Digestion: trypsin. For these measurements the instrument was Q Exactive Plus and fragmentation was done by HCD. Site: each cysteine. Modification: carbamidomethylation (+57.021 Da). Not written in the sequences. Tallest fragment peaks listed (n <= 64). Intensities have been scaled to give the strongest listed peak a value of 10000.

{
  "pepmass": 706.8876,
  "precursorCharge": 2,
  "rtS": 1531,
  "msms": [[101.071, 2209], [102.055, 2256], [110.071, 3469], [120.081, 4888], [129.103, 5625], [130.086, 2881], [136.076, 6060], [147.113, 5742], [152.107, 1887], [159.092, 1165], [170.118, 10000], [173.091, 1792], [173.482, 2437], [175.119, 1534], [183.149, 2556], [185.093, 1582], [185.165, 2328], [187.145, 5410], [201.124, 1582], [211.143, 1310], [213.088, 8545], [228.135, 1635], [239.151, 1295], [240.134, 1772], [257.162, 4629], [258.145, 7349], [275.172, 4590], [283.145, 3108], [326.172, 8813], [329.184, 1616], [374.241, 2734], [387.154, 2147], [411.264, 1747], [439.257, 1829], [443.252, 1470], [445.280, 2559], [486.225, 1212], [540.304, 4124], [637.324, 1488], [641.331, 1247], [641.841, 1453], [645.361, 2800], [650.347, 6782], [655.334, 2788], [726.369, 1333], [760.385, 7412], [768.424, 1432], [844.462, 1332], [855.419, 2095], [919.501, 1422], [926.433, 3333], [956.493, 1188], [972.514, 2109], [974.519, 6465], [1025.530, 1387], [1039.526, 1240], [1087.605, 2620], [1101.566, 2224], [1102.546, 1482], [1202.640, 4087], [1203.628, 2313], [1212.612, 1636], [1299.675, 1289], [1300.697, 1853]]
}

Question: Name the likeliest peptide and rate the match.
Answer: LPDLK[hydroxyisobutyryl]DAEAVQK, probability 0.90

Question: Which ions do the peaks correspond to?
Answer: {"101.07": "Imm-Q", "102.06": "Imm-E", "129.10": "y1-H2O", "130.09": "y1-NH3", "147.11": "y1", "183.15": "a2", "185.09": "internal-PD-CO", "211.14": "b2", "213.09": "internal-PD", "228.14": "internal-VQ", "257.16": "y2-H2O", "258.15": "y2-NH3", "275.17": "y2", "326.17": "b3", "374.24": "y3", "387.15": "internal-DAEA", "411.26": "a4", "439.26": "b4", "443.25": "internal-DLK[hydroxyisobutyryl]", "445.28": "y4", "540.30": "internal-PDLK[hydroxyisobutyryl]", "641.33": "y11-H2O++", "641.84": "y11-NH3++", "645.36": "y6", "650.35": "y11++", "655.33": "internal-PDLK[hydroxyisobutyryl]D", "726.37": "internal-PDLK[hydroxyisobutyryl]DA", "760.39": "y7", "768.42": "b6", "956.49": "y8-H2O", "974.52": "y8", "1039.53": "b9", "1087.61": "y9", "1202.64": "y10", "1299.68": "y11"}

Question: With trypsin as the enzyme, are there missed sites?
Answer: Count: 0.

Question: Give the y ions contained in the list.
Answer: y1, y2, y3, y4, y6, y7, y8, y9, y10 and y11.

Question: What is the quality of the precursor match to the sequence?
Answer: The computed m/z is 706.8852; the error is therefore +3.4 ppm.

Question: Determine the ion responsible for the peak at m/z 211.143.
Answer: You are looking at b2 at m/z 211.143, which corresponds to the first 2 residues (LP), charge 1+.